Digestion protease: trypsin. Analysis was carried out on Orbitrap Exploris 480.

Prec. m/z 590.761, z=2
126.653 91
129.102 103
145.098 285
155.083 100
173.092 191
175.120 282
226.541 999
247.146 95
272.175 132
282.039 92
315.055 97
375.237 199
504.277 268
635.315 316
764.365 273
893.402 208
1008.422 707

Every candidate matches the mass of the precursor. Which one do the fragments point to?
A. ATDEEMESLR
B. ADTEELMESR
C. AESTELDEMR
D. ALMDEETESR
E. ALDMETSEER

A
Matches among the b and y ions: 8 for A, 4 for B, 2 for C, 1 for D and 1 for E.

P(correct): 0.99
Fragment matches:
175.120	y1 +R
375.237	y3 +SL
504.277	y4 +E
635.315	y5 +M
764.365	y6 +E
893.402	y7 +E
1008.422	y8 +D
173.092	b2 +AT
155.083	b2-H2O
145.098	a2